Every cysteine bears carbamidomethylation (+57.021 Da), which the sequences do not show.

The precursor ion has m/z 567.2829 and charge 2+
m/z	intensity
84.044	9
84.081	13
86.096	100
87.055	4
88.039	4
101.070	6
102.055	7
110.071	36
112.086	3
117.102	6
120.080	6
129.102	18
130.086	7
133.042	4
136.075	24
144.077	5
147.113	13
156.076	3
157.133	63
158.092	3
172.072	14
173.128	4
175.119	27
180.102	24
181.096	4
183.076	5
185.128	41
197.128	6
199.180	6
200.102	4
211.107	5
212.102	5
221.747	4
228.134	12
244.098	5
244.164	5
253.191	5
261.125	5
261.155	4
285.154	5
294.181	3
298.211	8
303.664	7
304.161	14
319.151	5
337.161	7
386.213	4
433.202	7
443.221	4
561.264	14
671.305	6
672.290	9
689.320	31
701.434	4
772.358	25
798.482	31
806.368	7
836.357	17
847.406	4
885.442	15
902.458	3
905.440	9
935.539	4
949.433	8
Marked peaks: y1+ +R (175.12); y2+ +E (304.16); y3+ +E (433.20); y4+ +Q (561.26); y5+ +Q (689.32); y6+ +M(ox) (836.36); y7+ +L (949.43); b2+ +AL (185.13); b3+ +L (298.21); y1-NH3+ (158.09); y5-H2O+ (671.31); y5-NH3+ (672.29); y6-CH4SO+ (772.36); y7-CH4SO+ (885.44); a2+ (157.13); internal LM(ox) (261.13); immonium E-H2O (84.04); immonium L/I (86.10); immonium Q (101.07); immonium E (102.06); immonium R-NH3 (112.09)
Candidate sequences:
* ALLM(ox)QQEER (confidence 99%)
PTMs: oxidation on M4; Theoretical neutral mass: 1132.5547 Da; Matched intensity: 54%; Bonds covered: 7 of 8; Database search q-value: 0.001; Taxon: Homo sapiens; Neutral mass: 1132.551 Da; Cleavage: one end was not made by the enzyme; Residues the ladder does not order: A1-L2

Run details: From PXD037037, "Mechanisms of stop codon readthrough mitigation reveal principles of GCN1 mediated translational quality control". Species listed for the study: Caenorhabditis elegans and Homo sapiens. enzyme=trypsin. MS/MS on Q Exactive HF, fragmentation by HCD.